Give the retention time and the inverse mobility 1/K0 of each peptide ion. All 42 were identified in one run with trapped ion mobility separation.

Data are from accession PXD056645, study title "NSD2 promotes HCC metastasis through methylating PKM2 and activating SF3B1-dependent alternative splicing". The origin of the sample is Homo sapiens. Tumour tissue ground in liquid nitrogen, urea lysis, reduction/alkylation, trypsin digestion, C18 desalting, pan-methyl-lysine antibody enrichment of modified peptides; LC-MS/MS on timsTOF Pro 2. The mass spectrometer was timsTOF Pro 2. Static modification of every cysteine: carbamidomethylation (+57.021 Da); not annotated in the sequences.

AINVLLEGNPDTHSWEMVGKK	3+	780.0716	41.4	0.982
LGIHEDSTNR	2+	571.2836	10.1	0.879
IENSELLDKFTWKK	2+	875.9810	39.3	1.109
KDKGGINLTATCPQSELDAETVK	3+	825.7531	30.2	0.947
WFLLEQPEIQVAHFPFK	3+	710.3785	57.9	0.972
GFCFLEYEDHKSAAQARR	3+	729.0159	27.6	0.937
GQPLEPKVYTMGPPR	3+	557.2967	28.7	0.793
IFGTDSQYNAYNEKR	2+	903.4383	22.6	1.102
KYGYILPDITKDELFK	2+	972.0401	47.2	1.172
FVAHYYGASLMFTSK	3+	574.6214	40.5	0.809
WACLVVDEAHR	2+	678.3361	29.5	1.004
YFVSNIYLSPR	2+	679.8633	43.0	1.004
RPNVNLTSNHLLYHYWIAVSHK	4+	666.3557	39.5	0.900
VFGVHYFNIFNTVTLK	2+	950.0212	54.9	1.208
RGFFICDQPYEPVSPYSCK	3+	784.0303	41.4	0.893
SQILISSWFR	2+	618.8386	52.5	0.930
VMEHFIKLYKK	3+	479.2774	23.0	0.767
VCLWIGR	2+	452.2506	37.9	0.793
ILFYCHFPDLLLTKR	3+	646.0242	51.5	0.874
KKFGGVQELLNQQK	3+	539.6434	26.2	0.777
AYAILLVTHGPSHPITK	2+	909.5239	33.6	1.194
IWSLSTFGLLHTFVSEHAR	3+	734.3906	56.2	1.011
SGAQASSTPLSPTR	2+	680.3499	15.0	0.945
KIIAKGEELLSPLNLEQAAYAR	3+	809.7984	44.7	1.002
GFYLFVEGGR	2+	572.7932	47.5	0.900
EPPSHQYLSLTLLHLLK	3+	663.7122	52.3	0.949
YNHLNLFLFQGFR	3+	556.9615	53.6	0.825
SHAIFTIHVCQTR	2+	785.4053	25.8	1.065
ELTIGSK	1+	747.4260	15.3	1.253
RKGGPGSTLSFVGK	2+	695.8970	18.4	0.984
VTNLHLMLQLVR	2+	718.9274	47.5	1.051
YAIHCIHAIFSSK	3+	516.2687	29.3	0.837
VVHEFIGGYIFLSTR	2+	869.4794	50.0	1.126
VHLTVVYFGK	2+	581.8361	35.8	0.919
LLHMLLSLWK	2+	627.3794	53.2	0.954
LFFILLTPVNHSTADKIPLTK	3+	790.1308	53.6	0.981
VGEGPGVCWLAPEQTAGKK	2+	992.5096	35.2	1.151
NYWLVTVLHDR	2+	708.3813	47.9	1.021
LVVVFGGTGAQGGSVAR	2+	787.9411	37.6	1.029
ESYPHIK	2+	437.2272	9.9	0.777
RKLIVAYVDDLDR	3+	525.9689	34.3	0.885
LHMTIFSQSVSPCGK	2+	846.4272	35.2	1.083